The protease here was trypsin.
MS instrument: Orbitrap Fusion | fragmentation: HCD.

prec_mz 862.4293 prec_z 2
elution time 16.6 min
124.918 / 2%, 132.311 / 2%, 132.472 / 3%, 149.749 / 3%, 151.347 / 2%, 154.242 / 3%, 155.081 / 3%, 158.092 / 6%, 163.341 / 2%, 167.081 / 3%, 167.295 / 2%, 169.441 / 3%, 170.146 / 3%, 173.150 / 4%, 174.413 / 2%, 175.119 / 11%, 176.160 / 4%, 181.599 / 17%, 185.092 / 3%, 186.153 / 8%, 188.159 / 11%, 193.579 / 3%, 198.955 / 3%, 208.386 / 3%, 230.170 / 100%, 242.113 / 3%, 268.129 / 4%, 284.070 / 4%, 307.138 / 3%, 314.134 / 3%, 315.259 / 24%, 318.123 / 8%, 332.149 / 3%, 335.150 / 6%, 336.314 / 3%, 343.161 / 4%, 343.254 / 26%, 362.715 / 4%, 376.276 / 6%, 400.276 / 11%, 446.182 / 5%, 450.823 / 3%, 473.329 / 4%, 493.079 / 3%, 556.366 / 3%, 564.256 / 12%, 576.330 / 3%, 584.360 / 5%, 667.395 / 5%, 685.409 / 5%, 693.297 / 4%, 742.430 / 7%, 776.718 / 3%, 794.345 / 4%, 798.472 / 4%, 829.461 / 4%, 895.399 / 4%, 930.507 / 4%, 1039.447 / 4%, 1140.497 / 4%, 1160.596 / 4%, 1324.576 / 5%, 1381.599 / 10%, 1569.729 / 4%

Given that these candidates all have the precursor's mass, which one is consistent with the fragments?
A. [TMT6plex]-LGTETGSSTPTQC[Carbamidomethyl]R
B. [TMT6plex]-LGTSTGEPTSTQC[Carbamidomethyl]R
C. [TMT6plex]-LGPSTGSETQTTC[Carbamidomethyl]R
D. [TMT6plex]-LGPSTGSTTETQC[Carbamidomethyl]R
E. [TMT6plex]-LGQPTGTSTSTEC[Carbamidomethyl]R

D; [TMT6plex]-LGPSTGSTTETQC[Carbamidomethyl]R. Looking at matched b and y ions, we get 8 for A, 8 for B, 13 for C, 18 for D and 6 for E.

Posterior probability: 0.99
Fragment ions: 175.119: y1, 335.150: y2, 564.256: y4, 693.297: y5, 794.345: y6, 895.399: y7, 1039.447: y9, 1140.497: y10, 1324.576: y12, 1381.599: y13, 343.254: b1, 400.276: b2, 584.360: b4, 685.409: b5, 742.430: b6, 829.461: b7, 930.507: b8, 1160.596: b10, 158.092: y1-NH3, 318.123: y2-NH3, 446.182: y3-NH3, 667.395: b5-H2O, 315.259: a1, 556.366: a4, 155.081: internal GP, 167.081: internal PS-H2O, 185.092: internal PS, 242.113: internal GPS, 343.161: internal GPST, 230.170: cleaved tag